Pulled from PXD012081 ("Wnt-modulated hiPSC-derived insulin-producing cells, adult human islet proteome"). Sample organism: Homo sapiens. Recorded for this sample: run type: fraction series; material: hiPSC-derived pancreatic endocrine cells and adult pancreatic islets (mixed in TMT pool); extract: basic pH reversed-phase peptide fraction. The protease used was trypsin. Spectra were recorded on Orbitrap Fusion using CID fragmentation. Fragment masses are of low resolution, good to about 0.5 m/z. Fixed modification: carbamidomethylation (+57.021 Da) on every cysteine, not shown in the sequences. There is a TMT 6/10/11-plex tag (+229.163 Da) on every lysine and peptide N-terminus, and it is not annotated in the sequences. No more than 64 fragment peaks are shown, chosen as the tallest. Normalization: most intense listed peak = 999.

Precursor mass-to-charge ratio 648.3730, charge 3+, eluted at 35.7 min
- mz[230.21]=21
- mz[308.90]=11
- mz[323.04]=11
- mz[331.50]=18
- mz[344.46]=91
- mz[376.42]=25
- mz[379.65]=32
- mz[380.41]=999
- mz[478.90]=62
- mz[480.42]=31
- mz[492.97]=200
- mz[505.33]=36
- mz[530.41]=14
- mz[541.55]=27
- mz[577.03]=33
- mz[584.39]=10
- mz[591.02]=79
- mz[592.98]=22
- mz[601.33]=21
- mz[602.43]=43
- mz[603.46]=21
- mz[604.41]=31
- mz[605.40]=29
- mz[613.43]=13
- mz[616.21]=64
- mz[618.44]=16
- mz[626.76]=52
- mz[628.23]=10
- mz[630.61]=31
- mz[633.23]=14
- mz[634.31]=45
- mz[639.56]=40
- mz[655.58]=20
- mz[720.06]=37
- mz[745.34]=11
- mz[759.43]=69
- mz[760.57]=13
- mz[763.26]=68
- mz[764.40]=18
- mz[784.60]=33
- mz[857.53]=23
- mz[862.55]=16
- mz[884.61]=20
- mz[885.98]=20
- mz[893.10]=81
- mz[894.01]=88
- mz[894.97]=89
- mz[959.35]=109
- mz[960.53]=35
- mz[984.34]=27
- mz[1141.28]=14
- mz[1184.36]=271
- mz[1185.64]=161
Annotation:
505.33	y2
634.31	y3
763.26	y4
959.35	y6
480.42	y6++
1184.36	y8
592.98	y8++
759.43	b3
380.41	b3++
984.34	b5
492.97	b5++
541.55	b6++
591.02	b7++
720.06	b9++
784.60	b10++
760.57	b3 13C
764.40	y4 13C
960.53	y6 13C
Rank 1: GKDPQPVEEEK
Estimated confidence: 99%
Competing matches: none found
Modifications: only the fixed ones; Formula: C77[13C]12H146N17[15N]3O27; Theoretical neutral mass: 1942.0980 Da; Matched intensity: 63%; Backbone bonds with an ion: 7 of 10; Protein match: Small integral membrane protein 12 (SMIM12, Q96EX1); Protein's organism: Homo sapiens; Stretches of unproven order: G1-D3, P4-Q5